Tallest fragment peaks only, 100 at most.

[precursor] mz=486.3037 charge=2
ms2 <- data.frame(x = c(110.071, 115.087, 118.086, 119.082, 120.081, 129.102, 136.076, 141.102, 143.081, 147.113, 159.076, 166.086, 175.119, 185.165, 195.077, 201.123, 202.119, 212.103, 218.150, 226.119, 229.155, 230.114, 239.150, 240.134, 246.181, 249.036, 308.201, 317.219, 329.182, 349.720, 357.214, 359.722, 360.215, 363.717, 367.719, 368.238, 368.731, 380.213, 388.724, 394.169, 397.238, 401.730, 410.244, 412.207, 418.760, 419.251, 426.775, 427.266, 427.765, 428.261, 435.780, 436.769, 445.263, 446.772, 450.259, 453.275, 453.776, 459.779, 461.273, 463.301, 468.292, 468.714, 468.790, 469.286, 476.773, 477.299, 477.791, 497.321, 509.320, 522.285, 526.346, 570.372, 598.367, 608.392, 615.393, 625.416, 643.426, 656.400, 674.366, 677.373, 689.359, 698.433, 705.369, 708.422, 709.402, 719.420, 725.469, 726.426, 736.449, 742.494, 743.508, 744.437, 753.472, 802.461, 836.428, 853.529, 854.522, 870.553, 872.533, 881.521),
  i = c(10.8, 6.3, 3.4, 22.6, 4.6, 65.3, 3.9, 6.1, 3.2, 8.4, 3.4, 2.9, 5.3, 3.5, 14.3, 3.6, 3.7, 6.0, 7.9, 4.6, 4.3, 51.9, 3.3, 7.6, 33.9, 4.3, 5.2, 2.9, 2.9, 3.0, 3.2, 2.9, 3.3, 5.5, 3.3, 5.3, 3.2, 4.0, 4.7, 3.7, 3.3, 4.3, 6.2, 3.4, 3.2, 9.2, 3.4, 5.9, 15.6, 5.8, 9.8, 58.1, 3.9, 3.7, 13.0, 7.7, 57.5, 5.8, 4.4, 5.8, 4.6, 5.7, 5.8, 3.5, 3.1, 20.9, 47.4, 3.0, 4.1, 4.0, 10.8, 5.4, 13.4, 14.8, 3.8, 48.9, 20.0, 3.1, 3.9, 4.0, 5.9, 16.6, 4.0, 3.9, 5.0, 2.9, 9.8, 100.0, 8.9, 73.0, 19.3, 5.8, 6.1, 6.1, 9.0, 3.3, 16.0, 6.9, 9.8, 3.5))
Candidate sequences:
#1 TQVRLQKV (99%)
Mods: none; Molecular formula: C42H78N14O12; Precursor mass error: +0.5 ppm; Share of listed intensity explained: 46%; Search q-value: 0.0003; Protein's organism: Homo sapiens; Measured neutral mass: 970.593 Da; Order not shown by the fragments: R4-L5
Peak annotations: 726.426 = b6 | 742.494 = y6 | 230.114 = b2 | 477.791 = p-NH3++ | 246.181 = y2 | 477.299 = p-H2O++ | 643.426 = y5 | 698.433 = a6 | 854.522 = b7 | 427.765 = b7++ | 598.367 = b5 | 526.346 = int. RLQK | 435.780 = y7++ | 725.469 = y6-NH3 | 419.251 = b7-NH3++ | 870.553 = y7 | 212.103 = b2-H2O | 427.266 = y7-NH3++ | 363.717 = b6++ | 570.372 = a5 | 709.402 = b6-NH3 | 229.155 = y2-NH3 | 708.422 = b6-H2O | 202.119 = a2 | 118.086 = y1 | 853.529 = y7-NH3 | 418.760 = b7-H2O++ | 357.214 = y3-NH3 | 497.321 = int. QVRL | 329.182 = b3

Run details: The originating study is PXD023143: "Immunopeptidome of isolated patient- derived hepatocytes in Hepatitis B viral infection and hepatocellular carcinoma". Sample from Homo sapiens. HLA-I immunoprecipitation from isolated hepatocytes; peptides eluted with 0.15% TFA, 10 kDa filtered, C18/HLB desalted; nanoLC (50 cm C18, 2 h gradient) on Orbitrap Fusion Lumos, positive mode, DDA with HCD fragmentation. Conditions of this sample: extract: HLA-I bound peptides (immunoprecipitation). The peptides were analyzed without enzymatic digestion. For these measurements the instrument was Orbitrap Fusion Lumos and fragmentation was done by HCD.